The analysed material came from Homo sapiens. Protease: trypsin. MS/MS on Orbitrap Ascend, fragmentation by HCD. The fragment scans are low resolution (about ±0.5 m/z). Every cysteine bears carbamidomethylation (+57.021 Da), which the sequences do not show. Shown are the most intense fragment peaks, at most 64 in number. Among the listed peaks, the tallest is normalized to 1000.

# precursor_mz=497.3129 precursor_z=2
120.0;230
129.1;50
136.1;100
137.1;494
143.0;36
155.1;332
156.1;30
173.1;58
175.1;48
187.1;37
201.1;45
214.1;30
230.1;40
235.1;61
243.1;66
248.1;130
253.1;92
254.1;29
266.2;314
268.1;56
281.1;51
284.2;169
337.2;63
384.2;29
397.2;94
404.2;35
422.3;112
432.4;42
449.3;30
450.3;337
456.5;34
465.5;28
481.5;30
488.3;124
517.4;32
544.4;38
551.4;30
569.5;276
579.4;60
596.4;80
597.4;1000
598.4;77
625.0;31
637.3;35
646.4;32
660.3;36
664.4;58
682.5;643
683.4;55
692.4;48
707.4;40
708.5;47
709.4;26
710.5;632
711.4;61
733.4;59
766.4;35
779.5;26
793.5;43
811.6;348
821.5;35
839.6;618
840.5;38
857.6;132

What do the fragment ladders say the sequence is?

Precursor m/z 497.3129, charge 2+, neutral mass 992.611 Da.

In the y series, reading runs from the C-terminus and begins at water plus a proton (19.018):
y 155.1: +136.1 = an unread stretch
y 284.2: +129.1 = E
y 397.2: +113.0 = L/I
y 544.4: +147.2 = F
MH+ exceeds the last y ion by 449.2, corresponding to an unread stretch

With a proton (1.007) as the starting point, the b ladder from the N-terminus reads:
b2 266.2: +265.2 = possibly H + K/Q (order not shown)
b3 337.2: +71.0 = A
b4 450.3: +113.1 = L/I
b5 597.4: +147.1 = F
b6 710.5: +113.1 = L/I
b7 839.6: +129.1 = E
Going from the last b ion to the whole peptide (MH+ minus water): 136.0 = an unread stretch

Partial sequence: [265.2 Da]ALFLE[136.1 Da]. L stands for leucine or isoleucine, which have the same mass.

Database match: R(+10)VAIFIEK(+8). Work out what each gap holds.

- R(+10)V: calculated 265.178, observed 265.2
- K(+8): calculated 136.109, observed 136.1
Peptide mass: 992.614 Da (calculated).

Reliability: secure, 99%
Peak labels: 120.0 is imm(F); 137.1 is y1-18; 155.1 is y1; 248.1 is b2-18; 266.2 is b2; 284.2 is y2; 337.2 is b3; 397.2 is y3; 422.3 is a4; 432.4 is b4-18; 450.3 is b4; 488.3 is precursor-18^2; 544.4 is y4; 569.5 is a5; 579.4 is b5-18; 597.4 is b5; 598.4 is b5 M+1; 692.4 is b6-18; 710.5 is b6; 821.5 is b7-18; 839.6 is b7; 840.5 is b7 M+1